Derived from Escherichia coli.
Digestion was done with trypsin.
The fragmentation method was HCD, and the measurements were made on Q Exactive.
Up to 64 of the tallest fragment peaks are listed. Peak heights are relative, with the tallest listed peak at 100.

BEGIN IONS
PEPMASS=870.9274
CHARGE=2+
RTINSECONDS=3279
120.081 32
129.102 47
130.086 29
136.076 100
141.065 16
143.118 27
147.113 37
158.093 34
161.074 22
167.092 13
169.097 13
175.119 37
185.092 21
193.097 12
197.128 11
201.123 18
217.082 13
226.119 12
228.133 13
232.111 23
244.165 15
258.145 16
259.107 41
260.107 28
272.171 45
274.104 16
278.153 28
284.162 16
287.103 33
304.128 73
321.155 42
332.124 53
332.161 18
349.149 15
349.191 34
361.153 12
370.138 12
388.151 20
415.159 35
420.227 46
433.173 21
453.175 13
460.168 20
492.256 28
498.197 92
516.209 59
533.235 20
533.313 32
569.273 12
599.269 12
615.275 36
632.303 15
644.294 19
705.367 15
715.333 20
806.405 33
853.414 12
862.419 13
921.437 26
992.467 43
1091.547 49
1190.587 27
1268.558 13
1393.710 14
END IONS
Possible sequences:
1. (+57.02)-QYTTVVADTGDIAAMK: 0.70
Observed mass: 1739.840 Da
Annotation:
129.102	y1-H2O+
130.086	y1-NH3+
136.076	imm. Y
147.113	y1+
158.093	a1+
201.123	TV internal
217.082	DT internal
274.104	DTG internal
278.153	y2+
321.155	a2+
332.124	b2-NH3+
332.161	y3-NH3+
349.149	b2+
349.191	y3+
420.227	y4+
433.173	b3-NH3+
533.235	b4-H2O+
533.313	y5+
632.303	b5-H2O+
705.367	y7+
806.405	y8+
862.419	parent-NH3++
921.437	y9+
992.467	y10+
1091.547	y11+
1190.587	y12+